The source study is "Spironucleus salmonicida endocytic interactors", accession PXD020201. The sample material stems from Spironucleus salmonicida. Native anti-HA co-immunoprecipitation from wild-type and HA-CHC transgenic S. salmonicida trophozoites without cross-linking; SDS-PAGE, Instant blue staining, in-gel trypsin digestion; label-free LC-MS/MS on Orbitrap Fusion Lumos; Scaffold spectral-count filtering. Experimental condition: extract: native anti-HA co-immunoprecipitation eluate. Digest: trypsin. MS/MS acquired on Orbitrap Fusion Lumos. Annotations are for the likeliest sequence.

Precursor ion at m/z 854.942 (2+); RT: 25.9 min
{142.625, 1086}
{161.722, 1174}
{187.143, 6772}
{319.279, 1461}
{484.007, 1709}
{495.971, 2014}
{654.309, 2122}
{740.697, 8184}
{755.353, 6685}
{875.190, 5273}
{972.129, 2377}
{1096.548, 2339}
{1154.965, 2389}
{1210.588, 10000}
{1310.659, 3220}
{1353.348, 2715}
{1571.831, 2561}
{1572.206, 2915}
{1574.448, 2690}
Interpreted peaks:
654.309: y5
755.353: y6 +T
1096.548: y9 +ELV
1210.588: y10 +N
187.143: a2
Candidates: {"TIGQVNELVTTYQDK": "probable, 90%"}
Modified residues: none; Chemical formula: C74H121N19O27; Calculated mass: 1707.8679 Da; Explained intensity: 41%; Cleavages seen: 4 of 14; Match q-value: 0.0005; Protein: Elongation factor 2 (SS50377_15477, V6LIQ4); Location: 176-190